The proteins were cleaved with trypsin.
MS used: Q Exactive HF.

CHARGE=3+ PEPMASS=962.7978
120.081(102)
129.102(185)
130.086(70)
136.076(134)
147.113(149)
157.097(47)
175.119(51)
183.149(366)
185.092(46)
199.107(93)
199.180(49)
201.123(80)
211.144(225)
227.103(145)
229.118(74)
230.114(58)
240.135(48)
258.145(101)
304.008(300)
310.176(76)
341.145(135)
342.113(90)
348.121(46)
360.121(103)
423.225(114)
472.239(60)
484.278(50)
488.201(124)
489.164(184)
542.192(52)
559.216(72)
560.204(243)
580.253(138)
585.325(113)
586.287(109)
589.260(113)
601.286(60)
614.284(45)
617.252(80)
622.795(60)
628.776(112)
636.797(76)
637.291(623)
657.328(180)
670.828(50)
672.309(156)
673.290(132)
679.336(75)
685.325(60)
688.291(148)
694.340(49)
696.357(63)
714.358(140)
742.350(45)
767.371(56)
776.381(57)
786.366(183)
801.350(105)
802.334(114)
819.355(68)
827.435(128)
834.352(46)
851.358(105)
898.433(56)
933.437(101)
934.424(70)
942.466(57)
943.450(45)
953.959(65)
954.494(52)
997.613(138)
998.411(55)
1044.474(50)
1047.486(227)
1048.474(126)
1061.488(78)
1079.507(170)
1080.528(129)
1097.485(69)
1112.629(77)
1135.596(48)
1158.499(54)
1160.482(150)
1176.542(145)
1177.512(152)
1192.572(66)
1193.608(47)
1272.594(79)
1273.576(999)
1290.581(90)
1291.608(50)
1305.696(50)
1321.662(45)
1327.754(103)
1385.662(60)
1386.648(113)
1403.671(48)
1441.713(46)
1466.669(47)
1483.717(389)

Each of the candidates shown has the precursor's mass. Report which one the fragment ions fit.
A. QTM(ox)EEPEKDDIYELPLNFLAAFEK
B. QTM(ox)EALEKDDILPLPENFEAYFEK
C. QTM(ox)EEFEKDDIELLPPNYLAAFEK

Option B. Matching the b and y ions to the spectrum gives 3 for A, 19 for B and 3 for C.

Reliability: 0.99
Peaks accounted for: y10 at 1273.576 | y10++ at 637.291 | y12 at 1483.717 | internal LP-CO at 183.149 | b5-NH3 at 560.204 | y8 at 1047.486 | internal LP at 211.144 | y1-H2O at 129.102 | b4-NH3 at 489.164 | y6 at 786.366 | y5 at 657.328 | b6-H2O at 672.309 | b10 at 1177.512 | b10-NH3 at 1160.482 | y1 at 147.113 | internal PENFEA at 688.291 | y9 at 1176.542 | internal PE at 227.103 | b10-H2O++ at 580.253 | internal PEN at 341.145 | imm. Y at 136.076 | b6-NH3 at 673.290 | internal EKDD at 488.201 | b7-NH3 at 802.334 | y3 at 423.225 | b10++ at 589.260 | y11 at 1386.648 | y10-NH3++ at 628.776 | y4 at 586.287 | b7-H2O at 801.350 | b3-NH3 at 360.121 | imm. F at 120.081 | y2-H2O at 258.145 | y7 at 933.437 | internal PE-CO at 199.107 | b11 at 1290.581 | internal DI-CO at 201.123 | b11-H2O at 1272.594 | b11-H2O++ at 636.797 | internal DI at 229.118 | b5-H2O at 559.216 | y1-NH3 at 130.086 | b7 at 819.355 | internal KDDI at 472.239 | b12-H2O at 1385.662 | y11-NH3++ at 685.325 | b2 at 230.114 | y9-H2O at 1158.499 | b9-H2O at 1044.474 | b12 at 1403.671 | y12-NH3 at 1466.669 | internal M(ox)EA at 348.121 | y12++ at 742.350